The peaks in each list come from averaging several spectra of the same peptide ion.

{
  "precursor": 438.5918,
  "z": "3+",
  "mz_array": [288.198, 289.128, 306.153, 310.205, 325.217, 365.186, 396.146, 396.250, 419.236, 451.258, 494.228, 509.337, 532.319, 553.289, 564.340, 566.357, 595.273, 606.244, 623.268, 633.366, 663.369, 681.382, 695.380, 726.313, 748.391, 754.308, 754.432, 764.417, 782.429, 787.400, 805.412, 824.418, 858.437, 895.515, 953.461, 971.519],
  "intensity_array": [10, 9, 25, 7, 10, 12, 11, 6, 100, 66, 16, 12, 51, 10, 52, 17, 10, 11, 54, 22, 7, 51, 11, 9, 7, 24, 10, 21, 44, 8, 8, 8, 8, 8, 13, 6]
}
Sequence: KPVIAGDTLIMR (confidence 99%)
Modified residues: none; Molecular formula: C58H104N16O16S; Matched intensity: 59%; Bond coverage: 7 of 11; Residues the ladder does not order: K1-V3, I4-A5, M11-R12
What each peak is:
y3	419.24
b7	681.38
y4	532.32
b8	782.43
y2	306.15
y5	633.37
b8-H2O	764.42
b6	566.36
b5	509.34
int(PVIAGD)	553.29
b3	325.22
a8	754.43
y2-NH3	289.13
y8-H2O	858.44
y7	805.41
b9	895.52
y7-H2O	787.40
int(PVI)	310.21
y6	748.39
b7-H2O	663.37
y9-H2O	971.52

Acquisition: Derived from Zea mays. The data were collected using CID fragmentation.